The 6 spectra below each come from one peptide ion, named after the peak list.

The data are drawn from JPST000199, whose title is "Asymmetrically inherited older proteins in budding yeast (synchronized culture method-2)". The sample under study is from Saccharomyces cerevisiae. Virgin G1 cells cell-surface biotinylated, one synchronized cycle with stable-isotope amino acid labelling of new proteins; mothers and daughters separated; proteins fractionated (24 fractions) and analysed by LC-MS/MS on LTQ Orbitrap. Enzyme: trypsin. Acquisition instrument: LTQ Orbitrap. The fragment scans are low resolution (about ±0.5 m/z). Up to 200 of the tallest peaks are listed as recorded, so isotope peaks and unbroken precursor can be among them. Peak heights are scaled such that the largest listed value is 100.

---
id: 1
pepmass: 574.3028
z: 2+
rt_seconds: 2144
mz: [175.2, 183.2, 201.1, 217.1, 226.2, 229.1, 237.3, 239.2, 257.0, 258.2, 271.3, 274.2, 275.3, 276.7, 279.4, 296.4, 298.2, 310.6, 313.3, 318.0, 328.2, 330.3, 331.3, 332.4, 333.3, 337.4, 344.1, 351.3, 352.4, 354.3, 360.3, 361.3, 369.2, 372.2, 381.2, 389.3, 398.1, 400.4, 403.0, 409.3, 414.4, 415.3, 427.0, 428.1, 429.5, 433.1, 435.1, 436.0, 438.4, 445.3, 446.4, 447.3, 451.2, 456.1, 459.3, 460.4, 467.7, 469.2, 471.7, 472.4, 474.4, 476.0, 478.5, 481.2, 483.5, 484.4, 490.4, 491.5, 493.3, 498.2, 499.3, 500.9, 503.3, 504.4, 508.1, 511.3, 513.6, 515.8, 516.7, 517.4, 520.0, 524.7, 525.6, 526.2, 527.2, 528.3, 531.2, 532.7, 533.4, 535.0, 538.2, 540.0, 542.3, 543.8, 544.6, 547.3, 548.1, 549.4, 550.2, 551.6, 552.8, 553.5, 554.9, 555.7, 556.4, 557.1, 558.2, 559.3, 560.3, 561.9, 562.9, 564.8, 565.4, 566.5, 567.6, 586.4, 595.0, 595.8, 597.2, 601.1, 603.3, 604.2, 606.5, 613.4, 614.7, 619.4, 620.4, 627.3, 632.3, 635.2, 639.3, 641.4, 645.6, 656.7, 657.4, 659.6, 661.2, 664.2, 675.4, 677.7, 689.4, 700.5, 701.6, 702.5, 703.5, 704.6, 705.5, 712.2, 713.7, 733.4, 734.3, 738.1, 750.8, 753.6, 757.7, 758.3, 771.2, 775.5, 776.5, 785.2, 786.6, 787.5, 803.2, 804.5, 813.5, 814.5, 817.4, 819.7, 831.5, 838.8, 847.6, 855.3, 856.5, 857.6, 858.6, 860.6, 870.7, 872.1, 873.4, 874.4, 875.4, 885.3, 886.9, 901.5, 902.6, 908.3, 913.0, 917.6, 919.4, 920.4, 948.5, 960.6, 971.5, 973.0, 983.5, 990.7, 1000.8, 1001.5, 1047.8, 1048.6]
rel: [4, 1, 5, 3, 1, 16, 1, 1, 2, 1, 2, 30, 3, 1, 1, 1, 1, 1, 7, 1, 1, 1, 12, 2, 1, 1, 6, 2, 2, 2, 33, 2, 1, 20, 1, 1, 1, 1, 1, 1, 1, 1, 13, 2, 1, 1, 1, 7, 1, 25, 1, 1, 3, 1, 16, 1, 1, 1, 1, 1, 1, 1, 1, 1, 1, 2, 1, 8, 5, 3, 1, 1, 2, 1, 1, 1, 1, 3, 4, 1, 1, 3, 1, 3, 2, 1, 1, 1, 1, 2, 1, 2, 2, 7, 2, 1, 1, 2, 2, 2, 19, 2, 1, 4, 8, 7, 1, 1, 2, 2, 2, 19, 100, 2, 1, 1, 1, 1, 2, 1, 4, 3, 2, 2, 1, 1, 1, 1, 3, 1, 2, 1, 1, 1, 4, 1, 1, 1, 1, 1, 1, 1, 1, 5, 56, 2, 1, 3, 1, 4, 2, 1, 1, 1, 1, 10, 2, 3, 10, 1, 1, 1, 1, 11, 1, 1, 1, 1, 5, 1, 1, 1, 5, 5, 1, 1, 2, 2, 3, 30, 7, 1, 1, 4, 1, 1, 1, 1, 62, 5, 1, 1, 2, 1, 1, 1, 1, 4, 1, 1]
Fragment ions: 491.5 (y(4)+) | 606.5 (y(5)+ +D) | 703.5 (y(6)+ +P) | 804.5 (y(7)+ +T) | 919.4 (y(8)+ +D) | 229.1 (b(2)+ +VE) | 344.1 (b(3)+ +D) | 445.3 (b(4)+ +T) | 657.4 (b(6)+ +PD) | 360.3 (y(3)-H2O+) | 901.5 (y(8)-H2O+) | 201.1 (a(2)+) | 565.4 (precursor-H2O++) | 446.4 (b(4)+ iso1) | 704.6 (y(6)+ iso1) | 902.6 (y(8)-H2O+ iso1) | 920.4 (y(8)+ iso1)
Peptide call: VEDTPDLPQK(+6.02) [secure, 99%]
Mods: a heavy SILAC label on K10
Molecular formula: C43[13C]6H80N12O19
Calculated mass: 1146.5864 Da
Order not shown by the fragments: V1-E2, L7-K10

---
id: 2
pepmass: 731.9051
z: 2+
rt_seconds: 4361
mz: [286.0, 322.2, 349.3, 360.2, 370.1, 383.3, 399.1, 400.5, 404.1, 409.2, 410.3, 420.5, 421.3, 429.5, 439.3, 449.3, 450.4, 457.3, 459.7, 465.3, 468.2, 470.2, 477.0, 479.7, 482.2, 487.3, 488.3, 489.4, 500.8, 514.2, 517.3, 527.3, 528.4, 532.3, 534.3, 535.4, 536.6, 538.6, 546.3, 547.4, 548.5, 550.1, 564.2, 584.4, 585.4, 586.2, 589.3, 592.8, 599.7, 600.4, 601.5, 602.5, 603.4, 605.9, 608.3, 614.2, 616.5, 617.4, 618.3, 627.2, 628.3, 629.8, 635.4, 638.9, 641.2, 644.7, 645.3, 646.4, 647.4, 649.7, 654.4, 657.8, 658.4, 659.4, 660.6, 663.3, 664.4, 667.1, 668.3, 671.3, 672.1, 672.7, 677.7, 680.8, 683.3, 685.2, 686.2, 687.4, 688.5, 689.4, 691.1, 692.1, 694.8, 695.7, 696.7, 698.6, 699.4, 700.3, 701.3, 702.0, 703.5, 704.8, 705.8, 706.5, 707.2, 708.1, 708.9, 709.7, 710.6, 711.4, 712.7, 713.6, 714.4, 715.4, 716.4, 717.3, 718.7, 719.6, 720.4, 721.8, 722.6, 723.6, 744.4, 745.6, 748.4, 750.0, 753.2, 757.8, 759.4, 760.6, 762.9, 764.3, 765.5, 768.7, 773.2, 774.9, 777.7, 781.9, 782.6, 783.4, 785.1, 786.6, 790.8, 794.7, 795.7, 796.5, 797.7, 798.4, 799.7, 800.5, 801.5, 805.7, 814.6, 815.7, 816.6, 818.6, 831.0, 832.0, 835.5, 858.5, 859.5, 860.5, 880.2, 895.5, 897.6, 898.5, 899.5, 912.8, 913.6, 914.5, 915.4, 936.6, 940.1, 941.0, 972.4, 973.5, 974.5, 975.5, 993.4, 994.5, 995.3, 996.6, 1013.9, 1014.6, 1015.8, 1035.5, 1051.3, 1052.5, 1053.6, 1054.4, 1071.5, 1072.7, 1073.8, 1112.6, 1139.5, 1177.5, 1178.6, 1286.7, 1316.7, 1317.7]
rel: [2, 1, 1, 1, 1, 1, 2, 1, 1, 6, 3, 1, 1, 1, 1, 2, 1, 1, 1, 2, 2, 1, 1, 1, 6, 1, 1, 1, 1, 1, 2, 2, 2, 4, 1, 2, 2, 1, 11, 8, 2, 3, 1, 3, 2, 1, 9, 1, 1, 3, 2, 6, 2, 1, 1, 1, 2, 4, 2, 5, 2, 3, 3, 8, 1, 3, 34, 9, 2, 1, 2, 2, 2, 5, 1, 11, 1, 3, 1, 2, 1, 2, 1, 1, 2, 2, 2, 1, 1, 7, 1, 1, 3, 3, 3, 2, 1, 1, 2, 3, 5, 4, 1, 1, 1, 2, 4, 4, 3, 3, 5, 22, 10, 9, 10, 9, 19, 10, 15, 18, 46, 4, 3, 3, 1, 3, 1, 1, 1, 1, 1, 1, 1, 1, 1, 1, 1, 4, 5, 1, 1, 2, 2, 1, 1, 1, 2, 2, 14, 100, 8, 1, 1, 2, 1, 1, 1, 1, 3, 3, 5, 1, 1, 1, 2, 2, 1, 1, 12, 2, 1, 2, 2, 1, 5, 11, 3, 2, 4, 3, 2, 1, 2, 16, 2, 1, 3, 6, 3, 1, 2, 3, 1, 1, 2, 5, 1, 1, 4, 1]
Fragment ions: 800.5 (y(8)+) | 913.6 (y(9)+ +I) | 1014.6 (y(10)+ +T) | 1177.5 (y(11)+ +Y) | 589.3 (y(11)++) | 638.9 (y(12)++ +V) | 286.0 (b(3)+ +GEV) | 550.1 (b(5)+ +YT) | 663.3 (b(6)+ +I) | 782.6 (y(8)-H2O+) | 532.3 (b(5)-H2O+) | 645.3 (b(6)-H2O+) | 635.4 (a(6)+) | 722.6 (precursor-H2O++) | 646.4 (b(6)-H2O+ iso1) | 664.4 (b(6)+ iso1) | 783.4 (y(8)-H2O+ iso1) | 801.5 (y(8)+ iso1) | 914.5 (y(9)+ iso1) | 1015.8 (y(10)+ iso1) | 1178.6 (y(11)+ iso1)
Peptide call: GEVYTIPLGGSVHK(+6.02) [probable, 90%]
Mods: a heavy SILAC label on K14
Molecular formula: C60[13C]6H105N17O20
Calculated mass: 1461.7923 Da
Order not shown by the fragments: G1-E2, P7-K14

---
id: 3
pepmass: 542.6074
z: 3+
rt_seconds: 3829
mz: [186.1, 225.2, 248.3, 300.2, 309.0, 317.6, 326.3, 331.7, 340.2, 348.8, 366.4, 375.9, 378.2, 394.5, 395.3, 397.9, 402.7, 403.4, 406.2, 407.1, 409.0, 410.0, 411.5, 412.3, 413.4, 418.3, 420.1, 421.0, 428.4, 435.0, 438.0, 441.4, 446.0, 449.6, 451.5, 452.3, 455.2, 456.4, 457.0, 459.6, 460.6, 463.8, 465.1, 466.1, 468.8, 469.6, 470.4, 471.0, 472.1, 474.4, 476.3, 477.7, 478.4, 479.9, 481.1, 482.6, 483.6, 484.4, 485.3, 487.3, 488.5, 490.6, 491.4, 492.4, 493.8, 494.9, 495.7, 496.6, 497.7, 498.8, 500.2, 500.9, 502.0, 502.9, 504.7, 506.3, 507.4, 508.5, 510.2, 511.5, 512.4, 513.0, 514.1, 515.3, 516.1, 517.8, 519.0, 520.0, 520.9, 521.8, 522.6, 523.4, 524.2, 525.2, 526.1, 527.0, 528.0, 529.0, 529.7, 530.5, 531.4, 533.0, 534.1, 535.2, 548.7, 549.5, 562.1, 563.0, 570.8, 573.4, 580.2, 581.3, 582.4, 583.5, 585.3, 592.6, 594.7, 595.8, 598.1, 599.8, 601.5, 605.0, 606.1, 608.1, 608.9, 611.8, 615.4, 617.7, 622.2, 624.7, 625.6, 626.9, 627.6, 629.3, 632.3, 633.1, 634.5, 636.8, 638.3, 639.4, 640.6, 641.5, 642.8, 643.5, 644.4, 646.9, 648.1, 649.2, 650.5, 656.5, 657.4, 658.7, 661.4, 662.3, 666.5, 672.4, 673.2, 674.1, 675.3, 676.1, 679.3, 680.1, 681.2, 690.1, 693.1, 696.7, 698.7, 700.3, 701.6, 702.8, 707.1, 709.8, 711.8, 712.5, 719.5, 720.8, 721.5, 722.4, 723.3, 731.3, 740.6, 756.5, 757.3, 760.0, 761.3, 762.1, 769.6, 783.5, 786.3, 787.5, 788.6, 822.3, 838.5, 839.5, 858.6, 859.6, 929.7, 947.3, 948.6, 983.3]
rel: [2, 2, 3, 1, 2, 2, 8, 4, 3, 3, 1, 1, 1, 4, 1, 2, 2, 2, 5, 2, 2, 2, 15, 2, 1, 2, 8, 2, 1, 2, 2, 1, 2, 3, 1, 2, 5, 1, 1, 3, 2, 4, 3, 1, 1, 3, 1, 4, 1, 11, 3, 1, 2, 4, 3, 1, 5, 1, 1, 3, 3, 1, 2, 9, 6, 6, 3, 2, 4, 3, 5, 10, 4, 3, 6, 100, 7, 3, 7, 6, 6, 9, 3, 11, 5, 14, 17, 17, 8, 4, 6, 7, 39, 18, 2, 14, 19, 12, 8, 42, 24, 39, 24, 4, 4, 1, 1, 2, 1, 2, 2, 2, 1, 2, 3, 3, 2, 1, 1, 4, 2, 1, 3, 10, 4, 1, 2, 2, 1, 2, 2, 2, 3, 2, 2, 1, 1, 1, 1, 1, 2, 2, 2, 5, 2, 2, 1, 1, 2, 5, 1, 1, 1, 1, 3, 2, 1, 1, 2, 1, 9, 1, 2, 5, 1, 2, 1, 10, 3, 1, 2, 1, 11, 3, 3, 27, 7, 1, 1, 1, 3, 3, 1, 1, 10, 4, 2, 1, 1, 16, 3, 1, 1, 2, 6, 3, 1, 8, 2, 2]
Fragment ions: 530.5 (y(4)+) | 643.5 (y(5)+ +I) | 700.3 (y(6)+ +G) | 787.5 (y(7)+ +S) | 474.4 (y(8)++ +C(+57.02)) | 524.2 (y(9)++ +V) | 720.8 (y(12)++ +EHQ) | 580.2 (b(5)+) | 679.3 (b(6)+ +V) | 420.1 (b(7)++ +C(+57.02)) | 492.4 (b(9)++ +SG) | 411.5 (b(7)-H2O++) | 644.4 (y(5)+ iso1) | 680.1 (b(6)+ iso1) | 788.6 (y(7)+ iso1)
Peptide call: NAEHQVC(+57.02)SGILYTK(+6.02) [secure, 99%]
Mods: carbamidomethylation on C7 and a heavy SILAC label on K14
Molecular formula: C63[13C]6H110N20O23S
Calculated mass: 1624.7975 Da
Order not shown by the fragments: N1-A2, E3-Q5, L11-K14

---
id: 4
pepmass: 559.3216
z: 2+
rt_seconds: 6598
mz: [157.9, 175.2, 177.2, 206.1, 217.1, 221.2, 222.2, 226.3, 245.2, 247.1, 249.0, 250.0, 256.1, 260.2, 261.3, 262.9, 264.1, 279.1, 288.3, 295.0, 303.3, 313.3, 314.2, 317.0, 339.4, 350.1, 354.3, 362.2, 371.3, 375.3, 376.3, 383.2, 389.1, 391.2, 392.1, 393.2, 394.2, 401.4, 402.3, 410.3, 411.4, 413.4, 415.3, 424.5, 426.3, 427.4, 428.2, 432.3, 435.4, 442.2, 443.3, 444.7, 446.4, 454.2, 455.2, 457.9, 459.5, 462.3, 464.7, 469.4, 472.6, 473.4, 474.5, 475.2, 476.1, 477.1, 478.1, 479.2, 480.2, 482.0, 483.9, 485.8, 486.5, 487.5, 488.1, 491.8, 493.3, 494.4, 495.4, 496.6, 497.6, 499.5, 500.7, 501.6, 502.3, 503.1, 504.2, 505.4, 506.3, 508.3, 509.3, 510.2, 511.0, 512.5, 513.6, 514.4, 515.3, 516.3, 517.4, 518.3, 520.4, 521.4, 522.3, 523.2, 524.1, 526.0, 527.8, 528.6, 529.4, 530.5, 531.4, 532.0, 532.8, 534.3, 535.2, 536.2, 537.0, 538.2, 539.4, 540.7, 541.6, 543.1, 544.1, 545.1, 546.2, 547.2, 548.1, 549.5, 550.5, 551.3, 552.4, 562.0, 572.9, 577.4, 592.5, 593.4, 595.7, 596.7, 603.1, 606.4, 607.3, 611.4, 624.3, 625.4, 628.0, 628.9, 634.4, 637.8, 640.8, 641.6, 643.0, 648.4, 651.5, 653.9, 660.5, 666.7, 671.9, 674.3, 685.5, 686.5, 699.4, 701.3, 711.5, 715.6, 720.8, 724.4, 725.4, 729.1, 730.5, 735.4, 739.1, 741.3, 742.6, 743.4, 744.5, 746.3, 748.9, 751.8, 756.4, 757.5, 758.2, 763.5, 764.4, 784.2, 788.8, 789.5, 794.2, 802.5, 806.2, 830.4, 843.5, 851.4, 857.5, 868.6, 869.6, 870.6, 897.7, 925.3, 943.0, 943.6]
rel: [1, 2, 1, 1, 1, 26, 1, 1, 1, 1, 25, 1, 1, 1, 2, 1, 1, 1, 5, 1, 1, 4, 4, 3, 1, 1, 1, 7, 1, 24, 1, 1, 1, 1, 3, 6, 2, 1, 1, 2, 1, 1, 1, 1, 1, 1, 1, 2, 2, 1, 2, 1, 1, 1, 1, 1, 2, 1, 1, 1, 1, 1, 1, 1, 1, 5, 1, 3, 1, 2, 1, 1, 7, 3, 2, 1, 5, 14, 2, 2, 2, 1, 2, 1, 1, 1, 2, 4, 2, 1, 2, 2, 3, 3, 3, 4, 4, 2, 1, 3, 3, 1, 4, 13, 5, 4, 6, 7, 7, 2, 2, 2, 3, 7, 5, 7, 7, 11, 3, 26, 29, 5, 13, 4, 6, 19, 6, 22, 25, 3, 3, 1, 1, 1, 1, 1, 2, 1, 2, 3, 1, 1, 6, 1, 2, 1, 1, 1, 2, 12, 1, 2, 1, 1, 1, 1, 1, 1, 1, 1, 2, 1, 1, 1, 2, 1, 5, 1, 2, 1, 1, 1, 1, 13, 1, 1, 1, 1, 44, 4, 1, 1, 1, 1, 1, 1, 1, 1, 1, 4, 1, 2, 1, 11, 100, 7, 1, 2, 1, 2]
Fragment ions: 494.4 (y(4)+) | 641.6 (y(5)+ +F) | 756.4 (y(6)+ +D) | 869.6 (y(7)+ +I) | 249.0 (b(2)+ +TF) | 362.2 (b(3)+ +I) | 606.4 (b(5)-H2O+) | 221.2 (a(2)+) | 550.5 (precursor-H2O++) | 495.4 (y(4)+ iso1) | 607.3 (b(5)-H2O+ iso1) | 757.5 (y(6)+ iso1) | 870.6 (y(7)+ iso1)
Peptide call: TFIDFLSIR(+6.02) [secure, 98%]
Mods: a heavy SILAC label on R9
Molecular formula: C47[13C]6H82N12O14
Calculated mass: 1116.6275 Da
Order not shown by the fragments: T1-F2, L6-R9

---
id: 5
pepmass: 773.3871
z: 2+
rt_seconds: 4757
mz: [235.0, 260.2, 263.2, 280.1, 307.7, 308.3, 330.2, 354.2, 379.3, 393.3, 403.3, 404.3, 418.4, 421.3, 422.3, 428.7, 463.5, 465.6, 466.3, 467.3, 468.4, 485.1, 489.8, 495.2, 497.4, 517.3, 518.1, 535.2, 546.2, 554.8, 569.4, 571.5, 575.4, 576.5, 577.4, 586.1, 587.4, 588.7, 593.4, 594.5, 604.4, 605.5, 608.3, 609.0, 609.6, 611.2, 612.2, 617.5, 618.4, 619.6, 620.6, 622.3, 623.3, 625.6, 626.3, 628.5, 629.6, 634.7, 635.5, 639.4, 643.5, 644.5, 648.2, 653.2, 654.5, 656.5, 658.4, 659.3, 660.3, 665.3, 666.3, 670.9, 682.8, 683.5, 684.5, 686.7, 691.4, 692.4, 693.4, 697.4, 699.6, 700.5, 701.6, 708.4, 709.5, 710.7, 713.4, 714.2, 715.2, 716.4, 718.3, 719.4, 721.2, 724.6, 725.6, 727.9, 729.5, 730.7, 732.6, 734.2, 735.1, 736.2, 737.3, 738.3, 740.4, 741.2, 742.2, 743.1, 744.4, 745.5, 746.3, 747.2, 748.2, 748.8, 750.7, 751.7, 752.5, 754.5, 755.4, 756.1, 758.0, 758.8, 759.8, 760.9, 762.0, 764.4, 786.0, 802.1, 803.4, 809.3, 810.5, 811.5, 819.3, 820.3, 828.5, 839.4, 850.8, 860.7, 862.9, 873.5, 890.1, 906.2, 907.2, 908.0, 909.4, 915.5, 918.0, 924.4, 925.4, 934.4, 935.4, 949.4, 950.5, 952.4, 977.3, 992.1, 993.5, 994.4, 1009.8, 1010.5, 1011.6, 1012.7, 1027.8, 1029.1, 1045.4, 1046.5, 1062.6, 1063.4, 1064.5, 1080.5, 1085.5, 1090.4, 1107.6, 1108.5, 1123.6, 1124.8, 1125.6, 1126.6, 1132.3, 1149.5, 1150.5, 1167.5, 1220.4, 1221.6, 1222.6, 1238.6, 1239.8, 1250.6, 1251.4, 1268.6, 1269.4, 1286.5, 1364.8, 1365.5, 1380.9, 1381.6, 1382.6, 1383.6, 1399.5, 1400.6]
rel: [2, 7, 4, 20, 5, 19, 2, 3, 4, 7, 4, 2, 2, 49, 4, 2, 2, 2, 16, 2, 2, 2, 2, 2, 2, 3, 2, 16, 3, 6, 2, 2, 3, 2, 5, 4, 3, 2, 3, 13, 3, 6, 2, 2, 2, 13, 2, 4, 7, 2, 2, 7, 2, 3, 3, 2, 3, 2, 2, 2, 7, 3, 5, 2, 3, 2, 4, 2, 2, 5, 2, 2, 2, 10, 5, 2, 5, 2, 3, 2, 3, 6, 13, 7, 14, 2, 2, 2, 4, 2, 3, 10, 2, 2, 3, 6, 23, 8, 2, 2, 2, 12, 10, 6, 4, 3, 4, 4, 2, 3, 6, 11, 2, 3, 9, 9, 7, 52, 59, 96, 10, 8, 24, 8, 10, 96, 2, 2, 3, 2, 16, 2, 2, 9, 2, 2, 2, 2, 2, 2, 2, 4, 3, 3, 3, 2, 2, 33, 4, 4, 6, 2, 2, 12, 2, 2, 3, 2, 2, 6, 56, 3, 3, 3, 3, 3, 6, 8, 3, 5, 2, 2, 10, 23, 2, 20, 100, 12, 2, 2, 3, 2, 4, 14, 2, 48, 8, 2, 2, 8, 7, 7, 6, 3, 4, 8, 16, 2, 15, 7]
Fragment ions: 379.3 (y(3)+ +LIK(+6.02)) | 466.3 (y(4)+ +S) | 594.5 (y(5)+ +Q) | 709.5 (y(6)+ +D) | 810.5 (y(7)+ +T) | 924.4 (y(8)+ +N) | 1011.6 (y(9)+ +S) | 1125.6 (y(10)+ +N) | 1238.6 (y(11)+ +I) | 308.3 (b(2)+ +C(+57.02)F) | 421.3 (b(3)+ +I) | 535.2 (b(4)+ +N) | 622.3 (b(5)+ +S) | 736.2 (b(6)+ +N) | 952.4 (b(8)+ +TD) | 1080.5 (b(9)+ +Q) | 1167.5 (b(10)+ +S) | 691.4 (y(6)-H2O+) | 1107.6 (y(10)-H2O+) | 1108.5 (y(10)-NH3+) | 1221.6 (y(11)-NH3+) | 517.3 (b(4)-H2O+) | 718.3 (b(6)-H2O+) | 719.4 (b(6)-NH3+) | 819.3 (b(7)-H2O+) | 820.3 (b(7)-NH3+) | 934.4 (b(8)-H2O+) | 935.4 (b(8)-NH3+) | 1063.4 (b(9)-NH3+) | 1149.5 (b(10)-H2O+) | 1150.5 (b(10)-NH3+) | 280.1 (a(2)+) | 393.3 (a(3)+) | 764.4 (precursor-H2O++) | 422.3 (b(3)+ iso1) | 467.3 (y(4)+ iso1) | 623.3 (b(5)+ iso1) | 811.5 (y(7)+ iso1) | 925.4 (y(8)+ iso1) | 1012.7 (y(9)+ iso1) | 1064.5 (b(9)-NH3+ iso1) | 1126.6 (y(10)+ iso1) | 1222.6 (y(11)-NH3+ iso1) | 1239.8 (y(11)+ iso1)
Peptide call: C(+57.02)FINSNTDQSLIK(+6.02) [secure, 99%]
Mods: carbamidomethylation on C1 and a heavy SILAC label on K13
Molecular formula: C59[13C]6H106N18O23S
Calculated mass: 1544.7600 Da
Order not shown by the fragments: C1-F2, L11-K13

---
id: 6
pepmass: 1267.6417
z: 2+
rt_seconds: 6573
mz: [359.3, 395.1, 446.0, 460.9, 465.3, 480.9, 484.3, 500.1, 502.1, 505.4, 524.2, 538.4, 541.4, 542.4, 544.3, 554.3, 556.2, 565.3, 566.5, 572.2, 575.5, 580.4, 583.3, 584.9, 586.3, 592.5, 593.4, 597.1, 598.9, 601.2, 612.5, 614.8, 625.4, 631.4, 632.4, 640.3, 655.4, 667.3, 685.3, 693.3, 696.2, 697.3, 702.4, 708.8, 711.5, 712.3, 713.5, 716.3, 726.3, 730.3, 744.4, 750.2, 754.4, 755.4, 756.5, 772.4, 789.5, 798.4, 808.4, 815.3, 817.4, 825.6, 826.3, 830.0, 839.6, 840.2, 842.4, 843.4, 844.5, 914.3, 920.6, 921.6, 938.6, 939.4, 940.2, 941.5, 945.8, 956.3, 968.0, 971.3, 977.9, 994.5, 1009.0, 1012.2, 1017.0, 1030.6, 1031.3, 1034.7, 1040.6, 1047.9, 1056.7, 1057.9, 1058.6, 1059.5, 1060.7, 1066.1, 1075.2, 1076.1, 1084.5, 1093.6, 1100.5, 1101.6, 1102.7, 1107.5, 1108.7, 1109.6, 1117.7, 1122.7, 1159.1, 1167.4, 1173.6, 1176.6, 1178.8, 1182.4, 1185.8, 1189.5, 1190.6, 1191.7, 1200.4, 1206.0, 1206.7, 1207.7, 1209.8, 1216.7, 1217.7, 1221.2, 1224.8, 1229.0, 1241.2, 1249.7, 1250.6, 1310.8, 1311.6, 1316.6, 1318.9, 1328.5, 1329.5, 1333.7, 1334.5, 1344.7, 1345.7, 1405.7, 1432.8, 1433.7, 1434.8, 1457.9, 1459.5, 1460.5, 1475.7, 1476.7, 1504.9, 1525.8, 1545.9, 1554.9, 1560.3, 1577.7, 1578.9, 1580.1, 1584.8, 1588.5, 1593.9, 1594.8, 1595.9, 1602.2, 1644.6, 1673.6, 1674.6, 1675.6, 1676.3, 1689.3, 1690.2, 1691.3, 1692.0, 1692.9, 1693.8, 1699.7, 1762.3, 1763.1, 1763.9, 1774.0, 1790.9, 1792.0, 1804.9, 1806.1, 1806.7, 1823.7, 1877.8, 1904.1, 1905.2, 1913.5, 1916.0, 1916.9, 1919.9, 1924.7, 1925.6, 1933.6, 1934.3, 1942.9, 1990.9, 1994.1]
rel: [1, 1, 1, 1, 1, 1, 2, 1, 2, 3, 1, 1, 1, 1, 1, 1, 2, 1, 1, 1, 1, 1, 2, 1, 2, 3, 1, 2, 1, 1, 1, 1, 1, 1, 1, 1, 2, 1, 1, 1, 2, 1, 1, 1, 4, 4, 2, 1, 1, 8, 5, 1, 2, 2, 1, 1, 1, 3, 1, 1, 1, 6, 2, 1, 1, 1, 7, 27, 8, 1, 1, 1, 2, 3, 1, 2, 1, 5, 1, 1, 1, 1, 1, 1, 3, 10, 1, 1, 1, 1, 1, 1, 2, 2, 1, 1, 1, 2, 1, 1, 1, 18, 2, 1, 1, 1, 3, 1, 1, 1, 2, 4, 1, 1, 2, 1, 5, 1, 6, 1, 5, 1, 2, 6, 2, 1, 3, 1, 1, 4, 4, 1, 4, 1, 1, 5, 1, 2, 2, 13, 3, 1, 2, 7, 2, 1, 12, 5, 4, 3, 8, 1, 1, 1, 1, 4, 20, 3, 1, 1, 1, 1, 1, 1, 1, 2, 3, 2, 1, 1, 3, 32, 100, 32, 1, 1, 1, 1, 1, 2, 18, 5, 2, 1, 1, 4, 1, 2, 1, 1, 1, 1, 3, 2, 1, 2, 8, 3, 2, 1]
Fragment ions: 1206.7 (y(11)+) | 1334.5 (y(12)+ +Q) | 1692.0 (y(15)+ +PLF) | 1790.9 (y(16)+ +V) | 1017.0 (y(18)++ +EI) | 502.1 (b(5)+) | 744.4 (b(7)+ +EI) | 843.4 (b(8)+ +V) | 1200.4 (b(11)+ +PLF) | 1328.5 (b(12)+ +Q) | 1577.7 (y(14)-NH3+) | 825.6 (b(8)-H2O+) | 1311.6 (b(12)-NH3+) | 844.5 (b(8)+ iso1) | 1207.7 (y(11)+ iso1) | 1329.5 (b(12)+ iso1) | 1692.9 (y(15)+ iso1) | 1792.0 (y(16)+ iso1)
Peptide call: IGMAEEIVPLFQVAWNDAANPDK(+6.02) [probable, 90%]
Mods: a heavy SILAC label on K23
Molecular formula: C108[13C]6H174N28O35S
Calculated mass: 2533.2618 Da
Order not shown by the fragments: I1-E5, E6-I7, P9-F11, V13-K23